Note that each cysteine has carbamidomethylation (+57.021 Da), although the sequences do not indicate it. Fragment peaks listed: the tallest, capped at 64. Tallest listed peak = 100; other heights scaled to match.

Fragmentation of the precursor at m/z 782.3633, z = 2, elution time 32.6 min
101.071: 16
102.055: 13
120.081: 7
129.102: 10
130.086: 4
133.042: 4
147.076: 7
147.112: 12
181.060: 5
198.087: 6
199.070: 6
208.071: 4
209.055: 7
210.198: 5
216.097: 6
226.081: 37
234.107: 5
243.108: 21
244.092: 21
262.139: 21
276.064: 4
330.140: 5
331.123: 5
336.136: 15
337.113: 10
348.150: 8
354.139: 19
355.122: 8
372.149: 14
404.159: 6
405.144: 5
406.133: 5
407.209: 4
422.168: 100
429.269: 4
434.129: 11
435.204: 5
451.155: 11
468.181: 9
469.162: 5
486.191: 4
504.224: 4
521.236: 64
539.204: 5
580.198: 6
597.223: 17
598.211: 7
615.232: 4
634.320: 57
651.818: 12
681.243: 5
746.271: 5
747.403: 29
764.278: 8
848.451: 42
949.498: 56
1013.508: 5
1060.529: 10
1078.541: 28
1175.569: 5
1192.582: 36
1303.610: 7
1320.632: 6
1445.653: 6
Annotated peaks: nothing assigned
Candidates: no peptide assigned
Measured neutral mass: 1562.712 Da

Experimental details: The sample under study is from Actinia fragacea. Proteins were proteolysed with trypsin. Tandem mass spectra were obtained on Q Exactive HF by means of HCD fragmentation.